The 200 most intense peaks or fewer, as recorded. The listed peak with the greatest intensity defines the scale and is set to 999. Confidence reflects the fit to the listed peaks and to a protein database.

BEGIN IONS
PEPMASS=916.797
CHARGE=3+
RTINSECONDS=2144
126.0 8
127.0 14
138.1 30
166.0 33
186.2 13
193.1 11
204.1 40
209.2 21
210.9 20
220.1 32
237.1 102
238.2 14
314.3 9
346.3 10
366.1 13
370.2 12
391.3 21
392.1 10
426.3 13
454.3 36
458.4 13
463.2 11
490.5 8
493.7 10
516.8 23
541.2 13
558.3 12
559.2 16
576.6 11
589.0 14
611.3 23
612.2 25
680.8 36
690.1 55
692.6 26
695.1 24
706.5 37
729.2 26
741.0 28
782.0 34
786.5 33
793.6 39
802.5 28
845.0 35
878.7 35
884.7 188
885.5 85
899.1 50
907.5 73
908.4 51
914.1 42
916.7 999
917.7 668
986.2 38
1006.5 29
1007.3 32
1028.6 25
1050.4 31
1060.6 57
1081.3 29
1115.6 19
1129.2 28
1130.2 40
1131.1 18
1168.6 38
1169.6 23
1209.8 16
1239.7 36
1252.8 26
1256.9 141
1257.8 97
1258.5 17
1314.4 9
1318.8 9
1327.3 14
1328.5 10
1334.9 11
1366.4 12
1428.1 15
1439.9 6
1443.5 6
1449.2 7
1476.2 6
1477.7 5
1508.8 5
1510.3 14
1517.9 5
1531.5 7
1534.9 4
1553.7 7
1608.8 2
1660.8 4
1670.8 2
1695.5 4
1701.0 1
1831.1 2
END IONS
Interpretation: VHPGTSITASVTASSLASSSPPSGHSTPK
Reliability: high, 99%
PTMs: none | Formula: C116H190N34O43 | Calculated mass: 2747.3726 Da | Matched intensity: 18% | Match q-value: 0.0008 | From protein: Liprin-alpha-2 (Ppfia2, Q8BSS9) | Protein's organism: Mus musculus | Neutral mass: 2747.369 Da
What each peak is:
1256.9  y27^2+
237.1  b2
907.5  y9
690.1  b15-H2O^2+
908.4  y9 iso1
1168.6  y12
1239.7  y13
454.3  y9^2+
782.0  b17-H2O^2+
1129.2  y24^2+
692.6  b7
612.2  b13^2+
1169.6  y12 iso1
209.2  a2
391.3  b4
576.6  b12^2+
1439.9  y15
1508.8  y16-H2O

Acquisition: The sample material stems from Mus musculus. Recorded for this sample: strain: Swiss; material: brain synaptic membrane fraction; time: postnatal day 15; extract: immunoprecipitation, on-bead tryptic digest. Digested with trypsin. For these measurements the instrument was Orbitrap Fusion Lumos and fragmentation was done by HCD. Low-resolution MS/MS; allow 0.5 m/z on fragment masses.